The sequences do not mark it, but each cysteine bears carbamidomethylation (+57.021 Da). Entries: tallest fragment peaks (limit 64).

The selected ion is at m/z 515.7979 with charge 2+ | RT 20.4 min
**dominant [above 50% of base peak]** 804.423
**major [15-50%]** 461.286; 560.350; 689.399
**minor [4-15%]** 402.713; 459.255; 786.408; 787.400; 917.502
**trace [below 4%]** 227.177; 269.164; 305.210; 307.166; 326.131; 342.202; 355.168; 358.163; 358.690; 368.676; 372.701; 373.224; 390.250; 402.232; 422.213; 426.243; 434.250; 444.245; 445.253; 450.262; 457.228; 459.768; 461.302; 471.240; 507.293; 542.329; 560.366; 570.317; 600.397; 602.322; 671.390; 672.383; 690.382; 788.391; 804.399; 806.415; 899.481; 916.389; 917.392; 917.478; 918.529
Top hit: IIDEVASKR [99%]
Monoisotopic mass: 1029.5819 Da; Share of listed intensity explained: 82%; Bond coverage: 6 of 8; Protein match: 4-hydroxy-tetrahydrodipicolinate reductase (dapB, A0A3M7L7R7); Protein's organism: Chryseobacterium nematophagum; Neutral mass: 1029.581 Da; Order not shown by the fragments: S7-R9
Assigned peaks: b_2+ (227.177), b_3+ (342.202), IDE internal (358.163), y_3-NH3+ (373.224), y_3+ (390.250), y_7++ (402.713), IDEV internal (457.228), y_8++ (459.255), y_4+ (461.286), b_4+ (471.240), precursor-NH3++ (507.293), y_5+ (560.350), b_5+ (570.317), y_6-H2O+ (671.390), y_6+ (689.399), y_7-H2O+ (786.408), y_7-NH3+ (787.400), y_7+ (804.423), y_8-H2O+ (899.481), y_8+ (917.502)

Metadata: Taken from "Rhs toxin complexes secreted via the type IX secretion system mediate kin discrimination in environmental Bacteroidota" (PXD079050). The sample was obtained from Chryseobacterium nematophagum. The sample: material: culture supernatant (secreted proteins); genotype: wild type; time: overnight culture; extract: TCA precipitation. The protein sample was treated with trypsin for digestion. Data were collected on timsTOF HT.